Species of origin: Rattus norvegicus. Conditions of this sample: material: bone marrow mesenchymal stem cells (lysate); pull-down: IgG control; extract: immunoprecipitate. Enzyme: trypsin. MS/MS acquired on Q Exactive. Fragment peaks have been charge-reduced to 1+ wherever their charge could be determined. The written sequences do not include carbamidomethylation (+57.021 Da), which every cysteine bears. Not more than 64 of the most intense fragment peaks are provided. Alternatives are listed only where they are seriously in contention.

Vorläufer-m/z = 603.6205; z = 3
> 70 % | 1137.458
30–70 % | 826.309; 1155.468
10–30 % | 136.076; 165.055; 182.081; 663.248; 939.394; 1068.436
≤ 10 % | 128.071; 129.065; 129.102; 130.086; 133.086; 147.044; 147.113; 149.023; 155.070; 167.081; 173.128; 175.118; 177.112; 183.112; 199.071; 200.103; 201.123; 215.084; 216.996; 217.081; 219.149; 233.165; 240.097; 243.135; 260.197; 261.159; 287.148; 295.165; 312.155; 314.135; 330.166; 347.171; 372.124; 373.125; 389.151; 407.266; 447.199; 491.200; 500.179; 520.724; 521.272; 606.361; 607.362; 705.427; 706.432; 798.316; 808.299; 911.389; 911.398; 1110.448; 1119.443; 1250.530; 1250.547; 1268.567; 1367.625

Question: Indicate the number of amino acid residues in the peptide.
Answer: 15 residues long.

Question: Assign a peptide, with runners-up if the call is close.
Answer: HSHEGDYLESIVFIY - 99%

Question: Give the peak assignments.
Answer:
m/z 182.081: y1
m/z 295.165: y2
m/z 491.200: b4
m/z 663.248: b6
m/z 826.309: b7
m/z 939.394: b8
m/z 1068.436: b9
m/z 1155.468: b10
m/z 1367.625: b12
m/z 808.299: b7-H2O
m/z 1137.458: b10-H2O
m/z 1250.547: b11-H2O
m/z 798.316: a7
m/z 911.398: a8
m/z 173.128: int(SI-CO)
m/z 183.112: int(SI-H2O)
m/z 199.071: int(ES-H2O)
m/z 201.123: int(SI)
m/z 217.081: int(ES)
m/z 233.165: int(FI-CO)
m/z 243.135: int(LE)
m/z 261.159: int(FI)
m/z 312.155: int(LES-H2O)
m/z 330.166: int(LES)
m/z 136.076: immonium Y